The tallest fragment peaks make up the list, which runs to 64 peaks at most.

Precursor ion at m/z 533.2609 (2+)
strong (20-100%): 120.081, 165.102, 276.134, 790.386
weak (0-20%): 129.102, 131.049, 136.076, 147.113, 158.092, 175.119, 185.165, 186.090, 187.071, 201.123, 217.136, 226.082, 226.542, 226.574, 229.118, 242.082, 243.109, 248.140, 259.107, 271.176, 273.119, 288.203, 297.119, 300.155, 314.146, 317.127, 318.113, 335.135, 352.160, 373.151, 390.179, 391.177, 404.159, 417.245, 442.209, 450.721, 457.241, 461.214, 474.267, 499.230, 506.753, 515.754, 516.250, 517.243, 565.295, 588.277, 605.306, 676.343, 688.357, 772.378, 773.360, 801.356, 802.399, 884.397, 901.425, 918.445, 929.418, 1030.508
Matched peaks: 175.119: y1; 288.203: y2; 417.245: y3; 474.267: y4; 605.306: y5; 676.343: y6; 790.386: y7; 918.445: y8; 276.134: b2; 390.179: b3; 461.214: b4; 158.092: y1-NH3; 271.176: y2-NH3; 457.241: y4-NH3; 588.277: y5-NH3; 772.378: y7-H2O; 773.360: y7-NH3; 901.425: y8-NH3; 450.721: y8-H2O²⁺; 259.107: b2-NH3; 373.151: b3-NH3; 248.140: a2; 187.071: int. GE; 243.109: int. QN; 300.155: int. GEL; 314.146: int. QNA; 317.127: int. NAM; 318.113: int. MGE; 120.081: Imm-F
Peptide candidates: {"FQNAMGELR": "99%"}
Mods: none
Calculated mass: 1064.5073 Da
Mass error: -0.1 ppm
Matched intensity: 75%
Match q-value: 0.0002
Taxon: Fervidobacterium pennivorans

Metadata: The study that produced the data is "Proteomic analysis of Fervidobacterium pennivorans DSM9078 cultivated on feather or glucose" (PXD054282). The sample material stems from Fervidobacterium pennivorans DSM 9078. Recorded for this sample: strain: DSM 9078; genome: CP003260. For digestion, trypsin was used. Spectra from Orbitrap Exploris 480.